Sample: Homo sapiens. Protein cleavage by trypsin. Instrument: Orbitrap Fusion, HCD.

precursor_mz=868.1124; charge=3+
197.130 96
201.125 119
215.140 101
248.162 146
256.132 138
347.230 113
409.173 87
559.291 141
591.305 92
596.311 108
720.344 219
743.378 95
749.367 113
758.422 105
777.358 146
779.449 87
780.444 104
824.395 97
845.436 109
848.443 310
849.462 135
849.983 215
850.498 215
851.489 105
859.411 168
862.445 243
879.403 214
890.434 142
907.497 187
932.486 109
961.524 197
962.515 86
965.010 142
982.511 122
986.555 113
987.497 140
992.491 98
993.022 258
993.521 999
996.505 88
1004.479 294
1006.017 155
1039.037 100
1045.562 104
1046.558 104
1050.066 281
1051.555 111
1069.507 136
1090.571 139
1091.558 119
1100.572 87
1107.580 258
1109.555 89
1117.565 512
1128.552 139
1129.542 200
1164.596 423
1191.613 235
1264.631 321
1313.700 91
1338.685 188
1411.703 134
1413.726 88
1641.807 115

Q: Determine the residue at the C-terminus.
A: Lysine (K)

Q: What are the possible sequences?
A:
1. [-17.0265]-QIDSVNHINLFFTELKEEDVTK: 99%

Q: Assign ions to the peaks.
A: {"b10": 1117.565, "b11": 1264.631, "y7": 848.443, "b9": 1004.479, "parent-NH3 3+": 862.445, "y10": 1191.613, "y6": 720.344, "y8": 961.524, "y11": 1338.685, "y2": 248.162, "b7": 777.358, "b8": 890.434, "b10 2+": 559.291, "y9": 1090.571, "b19 2+": 1128.552, "b12": 1411.703, "b14": 1641.807, "y3": 347.230, "y10 2+": 596.311, "y17 2+": 1039.037, "a2": 197.130, "y12 2+": 743.378, "y5": 591.305, "b4-H2O": 409.173}

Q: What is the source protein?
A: Elongator complex protein 1 (ELP1, O95163), residues 773 to 794.

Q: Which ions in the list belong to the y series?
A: y2, y3, y5, y6, y7, y8, y9, y10, y11, y12 and y17.

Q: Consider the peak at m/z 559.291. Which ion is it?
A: Peak m/z 559.291 -> b10 2+: the first 10 residues (QIDSVNHINL), charge 2+.